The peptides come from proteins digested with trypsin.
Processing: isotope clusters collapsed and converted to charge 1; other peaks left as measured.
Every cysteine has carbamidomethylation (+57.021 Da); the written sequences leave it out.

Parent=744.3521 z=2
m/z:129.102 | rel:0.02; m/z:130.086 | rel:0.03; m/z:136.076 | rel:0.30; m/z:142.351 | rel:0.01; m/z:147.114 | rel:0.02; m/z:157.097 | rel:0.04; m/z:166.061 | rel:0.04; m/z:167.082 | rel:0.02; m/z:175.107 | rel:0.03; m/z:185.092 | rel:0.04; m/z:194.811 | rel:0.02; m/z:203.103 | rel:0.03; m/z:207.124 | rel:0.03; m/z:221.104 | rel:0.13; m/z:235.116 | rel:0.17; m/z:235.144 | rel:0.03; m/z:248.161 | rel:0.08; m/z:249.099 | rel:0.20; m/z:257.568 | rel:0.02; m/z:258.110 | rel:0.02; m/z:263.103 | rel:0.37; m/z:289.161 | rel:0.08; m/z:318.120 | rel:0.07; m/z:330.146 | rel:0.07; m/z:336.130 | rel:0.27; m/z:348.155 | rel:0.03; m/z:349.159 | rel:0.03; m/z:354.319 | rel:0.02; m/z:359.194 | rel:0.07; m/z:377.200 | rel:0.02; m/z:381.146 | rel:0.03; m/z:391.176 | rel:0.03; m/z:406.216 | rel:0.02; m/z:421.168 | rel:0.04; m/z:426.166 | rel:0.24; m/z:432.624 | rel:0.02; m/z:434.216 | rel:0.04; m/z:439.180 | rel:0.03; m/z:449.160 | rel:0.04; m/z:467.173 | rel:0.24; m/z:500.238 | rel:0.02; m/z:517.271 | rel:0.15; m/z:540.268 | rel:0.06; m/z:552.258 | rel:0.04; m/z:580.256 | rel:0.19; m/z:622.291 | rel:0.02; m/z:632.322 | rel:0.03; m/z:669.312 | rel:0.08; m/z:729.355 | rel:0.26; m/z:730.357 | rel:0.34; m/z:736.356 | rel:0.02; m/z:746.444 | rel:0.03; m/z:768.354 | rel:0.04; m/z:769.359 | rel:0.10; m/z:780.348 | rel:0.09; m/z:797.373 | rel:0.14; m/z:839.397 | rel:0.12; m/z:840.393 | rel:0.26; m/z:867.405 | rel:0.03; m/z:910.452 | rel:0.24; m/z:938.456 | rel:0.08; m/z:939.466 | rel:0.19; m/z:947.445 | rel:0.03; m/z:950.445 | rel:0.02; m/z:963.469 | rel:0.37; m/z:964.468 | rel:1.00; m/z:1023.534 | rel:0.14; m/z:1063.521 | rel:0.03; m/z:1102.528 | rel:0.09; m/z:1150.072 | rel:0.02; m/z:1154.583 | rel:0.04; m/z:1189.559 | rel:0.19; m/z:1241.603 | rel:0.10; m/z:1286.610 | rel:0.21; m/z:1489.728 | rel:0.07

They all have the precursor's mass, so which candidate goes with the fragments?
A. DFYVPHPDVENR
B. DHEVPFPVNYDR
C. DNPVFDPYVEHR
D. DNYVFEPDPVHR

DFYVPHPDVENR, labeled A.

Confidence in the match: highly likely, 95%
Ions assigned: 136.076: immonium Y | 263.103: b2 | 289.161: y2 | 426.166: b3 | 500.238: y4-NH3 | 517.271: y4 | 622.291: b5 | 729.355: y6 | 963.469: y8